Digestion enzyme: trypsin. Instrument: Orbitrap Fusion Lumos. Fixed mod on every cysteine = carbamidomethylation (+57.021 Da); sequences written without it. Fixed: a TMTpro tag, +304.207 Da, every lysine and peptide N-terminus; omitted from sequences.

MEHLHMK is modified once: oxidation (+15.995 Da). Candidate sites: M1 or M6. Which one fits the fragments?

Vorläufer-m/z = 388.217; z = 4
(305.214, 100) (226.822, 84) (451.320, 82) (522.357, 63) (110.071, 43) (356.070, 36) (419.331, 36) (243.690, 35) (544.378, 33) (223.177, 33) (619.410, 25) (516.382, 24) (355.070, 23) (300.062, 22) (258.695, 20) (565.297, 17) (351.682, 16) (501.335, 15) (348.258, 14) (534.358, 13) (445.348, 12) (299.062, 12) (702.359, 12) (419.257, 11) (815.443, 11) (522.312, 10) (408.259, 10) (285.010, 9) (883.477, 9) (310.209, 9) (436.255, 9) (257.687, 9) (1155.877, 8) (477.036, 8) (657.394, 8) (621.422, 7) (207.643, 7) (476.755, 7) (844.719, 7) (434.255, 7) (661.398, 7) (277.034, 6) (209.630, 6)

The ion evidence from b3 2+ at 351.682, b2 at 565.297 and b3 at 702.359 matches a modified M6 and not a modification on M1. The site of modification is M6; the peptide is MEHLHM(+15.99)K.

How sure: 0.99
Peak assignments: cleaved tag 305.214, y1 451.320, immonium H 110.071, b2 565.297, b3 2+ 351.682, y2-CH4SO 534.358, b3 702.359, b4 815.443, a1 408.259, b1 436.255, b5 2+ 476.755